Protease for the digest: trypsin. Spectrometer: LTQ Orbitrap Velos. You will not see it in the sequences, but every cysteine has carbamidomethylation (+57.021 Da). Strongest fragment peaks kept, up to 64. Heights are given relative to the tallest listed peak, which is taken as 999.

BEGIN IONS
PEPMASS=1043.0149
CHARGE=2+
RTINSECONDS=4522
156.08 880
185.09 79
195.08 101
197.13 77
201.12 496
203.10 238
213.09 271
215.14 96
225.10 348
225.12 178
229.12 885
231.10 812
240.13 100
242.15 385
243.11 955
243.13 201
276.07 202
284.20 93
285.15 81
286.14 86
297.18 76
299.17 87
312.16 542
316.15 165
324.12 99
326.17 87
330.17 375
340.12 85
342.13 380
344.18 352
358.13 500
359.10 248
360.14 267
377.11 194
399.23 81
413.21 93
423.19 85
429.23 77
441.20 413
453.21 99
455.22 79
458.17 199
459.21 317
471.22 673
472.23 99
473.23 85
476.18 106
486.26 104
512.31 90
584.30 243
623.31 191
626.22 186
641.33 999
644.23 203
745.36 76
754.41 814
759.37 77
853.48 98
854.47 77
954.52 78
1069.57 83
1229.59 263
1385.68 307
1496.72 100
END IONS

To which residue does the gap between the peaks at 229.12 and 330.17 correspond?
Gap 101.05: threonine (T), residue mass 101.05.

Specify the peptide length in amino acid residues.
19 residues.

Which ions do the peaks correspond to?
156.08 -> y1, 201.12 -> a2, 203.10 -> int(ET-28), 213.09 -> int(ET-18), 215.14 -> int(EL-28), 225.10 -> y2-18, 225.12 -> int(EL-18), 229.12 -> b2, 231.10 -> int(ET), 242.15 -> int(LQ), 243.11 -> y2, 243.13 -> int(EL), 276.07 -> int(CD), 284.20 -> int(LGL), 285.15 -> int(QGV), 299.17 -> int(LQG), 312.16 -> b3-18, 316.15 -> int(DTV), 326.17 -> int(TEL-18), 330.17 -> b3, 340.12 -> y3-18, 342.13 -> int(ETE-18), 344.18 -> int(TEL), 358.13 -> y3, 359.10 -> int(CDT-18), 360.14 -> int(ETE), 377.11 -> int(CDT), 399.23 -> int(GLLD), 429.23 -> int(DTVL), 441.20 -> b4-18, 453.21 -> y4-18, 459.21 -> b4, 471.22 -> y4, 473.23 -> int(ETEL), 476.18 -> int(VCDT), 584.30 -> y5, 623.31 -> y6-18, 641.33 -> y6, 754.41 -> y7, 853.48 -> y8, 954.52 -> y9, 1069.57 -> y10, 1229.59 -> y11, 1385.68 -> y13, 1496.72 -> y14-17

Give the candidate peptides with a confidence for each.
VETELQGVCDTVLGLLDSH
ID confidence: confident

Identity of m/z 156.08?
m/z 156.08, ion y1, the last residue (H), charge 1+.